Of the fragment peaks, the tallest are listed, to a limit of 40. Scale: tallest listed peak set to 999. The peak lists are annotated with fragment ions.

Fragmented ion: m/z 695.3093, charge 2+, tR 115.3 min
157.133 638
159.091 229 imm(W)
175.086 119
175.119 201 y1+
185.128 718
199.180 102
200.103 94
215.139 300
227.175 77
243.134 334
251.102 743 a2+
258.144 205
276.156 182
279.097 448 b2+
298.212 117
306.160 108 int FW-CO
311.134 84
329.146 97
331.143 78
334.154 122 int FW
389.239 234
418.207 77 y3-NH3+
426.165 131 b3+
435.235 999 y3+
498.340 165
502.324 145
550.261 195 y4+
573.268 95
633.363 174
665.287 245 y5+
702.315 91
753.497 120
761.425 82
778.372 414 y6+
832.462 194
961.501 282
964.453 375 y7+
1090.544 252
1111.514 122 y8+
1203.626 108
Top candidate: DYFWIDDPYR
P(correct): 99%
Also possible: -
Theoretical neutral mass: 1388.6037 Da
Mass error: +0.2 ppm
Taxon: Ruegeria pomeroyi
Neutral mass: 1388.604 Da
Order not fixed by the main ion series: D1-Y2, P8-Y9
Further peaks fit a co-eluting peptide: ALLEEAQMLIEK (2+, m/z 694.38): b2+ 185.128, y2+ 276.156, b3+ 298.212, y3+ 389.239, y4+ 502.324, y5+ 633.363, y6+ 761.425, y7+ 832.462, y8+ 961.501, y9+ 1090.544, y10+ 1203.626

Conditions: The study covers Alteromonas macleodii and Ruegeria pomeroyi DSS-3. Experimental condition: strain: DSS-3; material: cells; medium: acetate. The sample was digested using trypsin. Instrument | Orbitrap Fusion.